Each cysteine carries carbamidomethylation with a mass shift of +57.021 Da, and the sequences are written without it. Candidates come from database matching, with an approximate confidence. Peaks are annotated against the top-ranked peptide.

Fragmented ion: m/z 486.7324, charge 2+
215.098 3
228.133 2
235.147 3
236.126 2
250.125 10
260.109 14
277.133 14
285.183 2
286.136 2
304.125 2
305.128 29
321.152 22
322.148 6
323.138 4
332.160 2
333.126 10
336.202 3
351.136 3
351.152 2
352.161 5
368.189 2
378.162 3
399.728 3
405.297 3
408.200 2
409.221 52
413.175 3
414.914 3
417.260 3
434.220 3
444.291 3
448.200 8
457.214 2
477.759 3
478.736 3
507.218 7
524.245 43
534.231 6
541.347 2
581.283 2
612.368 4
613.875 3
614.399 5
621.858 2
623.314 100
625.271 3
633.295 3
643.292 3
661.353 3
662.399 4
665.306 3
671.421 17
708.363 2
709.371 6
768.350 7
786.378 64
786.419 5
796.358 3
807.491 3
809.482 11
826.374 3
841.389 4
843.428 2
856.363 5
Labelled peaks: 409.221: y3 +AYR | 524.245: y4 +D | 623.314: y5 +V | 786.378: y6 +Y | 321.152: y2-NH3 | 507.218: y4-NH3
Best match: WYVDAYR
Posterior probability: 98%
Modified residues: none; Precursor error: +0.1 ppm; Species: Caulobacter vibrioides; Precursor neutral mass: 971.450 Da; Residues the ladder does not order: A5-R7

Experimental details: Organism of origin: Caulobacter vibrioides NA1000. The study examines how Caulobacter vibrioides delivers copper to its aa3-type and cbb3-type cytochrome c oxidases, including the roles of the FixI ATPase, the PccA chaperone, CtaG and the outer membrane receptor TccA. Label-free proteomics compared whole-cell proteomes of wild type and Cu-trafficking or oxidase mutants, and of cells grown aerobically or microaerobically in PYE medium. Sample details: strain: NA1000; material: whole cells. The digesting enzyme was trypsin. Mass spectrometer: timsTOF Pro.